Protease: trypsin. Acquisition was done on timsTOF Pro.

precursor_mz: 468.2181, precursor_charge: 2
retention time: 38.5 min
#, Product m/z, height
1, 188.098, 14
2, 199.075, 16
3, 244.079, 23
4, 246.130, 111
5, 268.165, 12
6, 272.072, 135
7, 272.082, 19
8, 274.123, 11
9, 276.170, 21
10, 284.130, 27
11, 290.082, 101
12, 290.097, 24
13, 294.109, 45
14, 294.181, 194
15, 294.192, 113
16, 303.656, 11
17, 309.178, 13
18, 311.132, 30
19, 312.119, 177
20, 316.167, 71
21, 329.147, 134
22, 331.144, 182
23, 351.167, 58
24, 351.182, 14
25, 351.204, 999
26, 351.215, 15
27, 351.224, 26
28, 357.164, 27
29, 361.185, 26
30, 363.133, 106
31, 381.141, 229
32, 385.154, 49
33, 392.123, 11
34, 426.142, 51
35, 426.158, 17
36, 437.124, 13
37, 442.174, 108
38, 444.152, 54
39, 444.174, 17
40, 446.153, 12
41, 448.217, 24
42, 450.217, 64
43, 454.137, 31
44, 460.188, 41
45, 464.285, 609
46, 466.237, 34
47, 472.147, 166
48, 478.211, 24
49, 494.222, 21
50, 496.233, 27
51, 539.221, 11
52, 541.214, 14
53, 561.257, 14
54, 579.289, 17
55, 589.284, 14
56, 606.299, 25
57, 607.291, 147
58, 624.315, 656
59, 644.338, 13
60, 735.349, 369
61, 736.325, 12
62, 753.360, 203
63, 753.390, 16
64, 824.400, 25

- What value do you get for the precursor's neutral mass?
  Neutral mass = 2 × (m/z − 1.00728) = 934.422 Da.

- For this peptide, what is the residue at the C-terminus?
  Lysine (K)

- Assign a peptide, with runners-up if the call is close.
  [-17.0265]-QAEC[+57.0215]LGFK, 0.99

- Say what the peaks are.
  y(2) at 294.181, y(3) at 351.204, y(4) at 464.285, y(5) at 624.315, y(6) at 753.360, y(7) at 824.400, b(3) at 312.119, b(4) at 472.147, y(2)-18 at 276.170, y(5)-17 at 607.291, y(6)-18 at 735.349, y(6)-17 at 736.325, b(3)-18 at 294.109, b(4)-18 at 454.137, a(3) at 284.130, a(4) at 444.152, int. EC[+57.0215]-18 at 272.072, int. C[+57.0215]L at 274.123, int. EC[+57.0215] at 290.082, int. C[+57.0215]LG at 331.144, int. EC[+57.0215]LG at 460.188, int. C[+57.0215]LGF at 478.211

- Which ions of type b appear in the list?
  b3 and b4.

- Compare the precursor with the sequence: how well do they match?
  m/z calculated: 468.2182. Resulting error: -0.2 ppm.